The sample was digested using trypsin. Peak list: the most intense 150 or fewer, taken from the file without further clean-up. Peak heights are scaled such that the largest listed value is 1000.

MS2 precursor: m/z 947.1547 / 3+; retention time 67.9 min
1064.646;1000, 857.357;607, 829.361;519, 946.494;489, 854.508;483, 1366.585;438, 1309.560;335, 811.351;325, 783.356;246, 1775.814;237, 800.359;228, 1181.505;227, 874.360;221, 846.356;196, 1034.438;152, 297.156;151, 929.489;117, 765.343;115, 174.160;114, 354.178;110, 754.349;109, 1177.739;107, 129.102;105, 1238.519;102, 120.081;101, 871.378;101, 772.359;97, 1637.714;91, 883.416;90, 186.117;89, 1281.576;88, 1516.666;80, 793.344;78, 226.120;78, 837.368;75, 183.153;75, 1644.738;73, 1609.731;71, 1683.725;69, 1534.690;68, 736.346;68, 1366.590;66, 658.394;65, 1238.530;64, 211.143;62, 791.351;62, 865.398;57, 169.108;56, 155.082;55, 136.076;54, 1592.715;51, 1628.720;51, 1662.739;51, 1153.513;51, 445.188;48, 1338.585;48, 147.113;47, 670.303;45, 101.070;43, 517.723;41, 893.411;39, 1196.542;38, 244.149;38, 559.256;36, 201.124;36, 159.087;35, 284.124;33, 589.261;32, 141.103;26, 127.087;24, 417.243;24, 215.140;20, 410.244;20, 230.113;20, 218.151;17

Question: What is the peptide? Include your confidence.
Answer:
1. [Acetyl]-MDRPQSNYFGAGPAQLPLPVLQQAAK - high

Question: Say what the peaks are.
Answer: {"1064.646": "y10+", "854.508": "y8+", "1366.585": "b12+", "1309.560": "b11+", "1775.814": "b16+", "1181.505": "b9+", "1034.438": "b8+", "297.156": "int PAQ", "354.178": "int GPAQ", "1177.739": "y11+", "129.102": "y1-H2O+", "120.081": "imm F", "871.378": "b7+", "1281.576": "a11+", "1516.666": "b14-H2O+", "226.120": "int PQ", "1644.738": "b15-H2O+", "1534.690": "b14+", "658.394": "y6+", "1238.530": "b10+", "211.143": "int LP", "155.082": "int GP", "136.076": "imm Y", "1662.739": "b15+", "1153.513": "a9+", "445.188": "b3+", "1338.585": "a12+", "147.113": "y1+", "670.303": "b5+", "101.070": "imm Q", "517.723": "b8++", "201.124": "y2-NH3+", "127.087": "int GP-CO", "417.243": "y4+", "410.244": "int PAQL", "218.151": "y2+"}

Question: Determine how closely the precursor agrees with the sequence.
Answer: Error in ppm: -2.3 (calculated m/z 947.1568).